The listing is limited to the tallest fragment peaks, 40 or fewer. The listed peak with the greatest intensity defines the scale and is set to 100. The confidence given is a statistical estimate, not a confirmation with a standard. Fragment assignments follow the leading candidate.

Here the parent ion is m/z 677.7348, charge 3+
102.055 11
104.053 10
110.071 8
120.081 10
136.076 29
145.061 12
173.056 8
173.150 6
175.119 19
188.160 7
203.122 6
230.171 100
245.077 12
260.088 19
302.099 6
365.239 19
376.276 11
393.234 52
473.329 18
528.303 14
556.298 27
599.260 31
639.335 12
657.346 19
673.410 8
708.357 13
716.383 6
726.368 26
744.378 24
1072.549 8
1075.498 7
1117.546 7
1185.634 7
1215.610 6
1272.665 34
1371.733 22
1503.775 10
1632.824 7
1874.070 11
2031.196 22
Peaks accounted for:
- 376.276: y1
- 473.329: y2
- 393.234: b1
- 365.239: a1
- 2031.196: precursor
- 104.053: M immonium
- 120.081: F immonium
- 136.076: Y immonium
- 230.171: cleaved tag
Match: [TMT6plex]-YSFMATVTK[TMT6plex]APK[TMT6plex] (90%)
Cleavages seen: 3 of 11
Source protein: S-adenosylhomocysteine hydrolase-like protein 1 (AHCYL1, O43865)
Location: 28-39
Taxon: Homo sapiens
Precursor neutral mass: 2030.183 Da
Order not fixed by the main ion series: S2-A10

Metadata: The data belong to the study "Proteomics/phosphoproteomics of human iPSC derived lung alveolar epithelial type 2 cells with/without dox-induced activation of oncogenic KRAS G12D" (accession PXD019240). The sample analysed here came from Homo sapiens. Human iPSC-derived alveolar epithelial type 2 cells (iAEC2s) engineered with a doxycycline-inducible oncogenic KRAS G12D cassette were used to model the earliest events of lung adenocarcinoma initiation. Dox-exposed and vehicle-exposed cells were compared by TMT-labelled deep proteomics and phosphoproteomics; all eight samples were pooled in one TMT set, so every run holds both conditions. Sample conditions: strain: iPSC line with NKX2-1 GFP and SFTPC tdTomato reporters; material: iPSC-derived alveolar epithelial type 2 cells; genotype: doxycycline-inducible KRAS G12D in AAVS1; extract: whole proteome; tmt mix: doxycycline vs vehicle. Protein cleavage by trypsin. The data come from Q Exactive HF-X. Charge deconvolution was applied to those fragments whose charge was readable.